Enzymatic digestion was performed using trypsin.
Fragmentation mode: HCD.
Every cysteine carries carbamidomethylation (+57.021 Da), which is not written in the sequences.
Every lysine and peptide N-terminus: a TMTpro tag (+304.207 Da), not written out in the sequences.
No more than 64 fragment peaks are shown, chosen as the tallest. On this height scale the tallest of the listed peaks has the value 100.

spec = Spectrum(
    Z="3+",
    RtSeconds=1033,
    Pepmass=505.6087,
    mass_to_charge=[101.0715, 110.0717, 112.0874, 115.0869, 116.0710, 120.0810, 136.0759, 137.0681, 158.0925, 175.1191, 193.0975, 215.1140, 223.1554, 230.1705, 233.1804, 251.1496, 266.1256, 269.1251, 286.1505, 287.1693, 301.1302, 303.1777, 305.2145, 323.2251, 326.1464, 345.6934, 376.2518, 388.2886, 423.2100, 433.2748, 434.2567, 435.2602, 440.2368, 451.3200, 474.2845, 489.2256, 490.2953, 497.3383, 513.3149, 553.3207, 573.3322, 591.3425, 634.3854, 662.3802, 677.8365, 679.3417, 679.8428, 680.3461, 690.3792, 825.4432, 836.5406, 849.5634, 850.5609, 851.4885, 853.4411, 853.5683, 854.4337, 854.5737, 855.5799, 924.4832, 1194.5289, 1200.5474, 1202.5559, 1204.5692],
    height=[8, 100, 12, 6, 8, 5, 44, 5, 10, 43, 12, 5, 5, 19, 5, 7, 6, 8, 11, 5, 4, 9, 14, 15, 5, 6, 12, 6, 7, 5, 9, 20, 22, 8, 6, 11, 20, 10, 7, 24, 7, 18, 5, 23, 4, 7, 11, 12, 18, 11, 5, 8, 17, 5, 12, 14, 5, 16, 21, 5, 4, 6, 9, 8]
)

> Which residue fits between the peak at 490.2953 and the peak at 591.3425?
The two peaks differ by 101.0472; this matches threonine (T), residue mass 101.0477.

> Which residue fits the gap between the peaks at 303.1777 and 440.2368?
The two peaks differ by 137.0591; this matches histidine (H), residue mass 137.0589.

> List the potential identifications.
ANTAYHLHQR
Reliability: 0.99

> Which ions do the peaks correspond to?
y1 = 175.12 | y2 = 303.18 | y3 = 440.24 | y4 = 553.32 | y5 = 690.38 | y5^2 = 345.69 | y6 = 853.44 | y7 = 924.48 | b1 = 376.25 | b2 = 490.30 | b3 = 591.34 | b4 = 662.38 | b5 = 825.44 | y1-17 = 158.09 | y2-17 = 286.15 | y3-17 = 423.21 | b3-18 = 573.33 | a4 = 634.39 | internal-HL-28 = 223.16 | internal-HL = 251.15 | internal-HQ = 266.13 | internal-YH = 301.13 | immonium Q = 101.07 | immonium H = 110.07 | immonium R-17 = 112.09 | immonium Y = 136.08 | cleaved tag = 305.21

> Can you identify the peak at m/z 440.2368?
m/z 440.2368 is due to y3, that is, the last 3 residues (HQR), charge 1+.

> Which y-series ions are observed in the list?
y1, y2, y3, y4, y5, y6 and y7.

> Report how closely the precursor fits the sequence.
Calculated m/z: 505.6098; error: -2.1 ppm.

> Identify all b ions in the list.
b1, b2, b3, b4 and b5.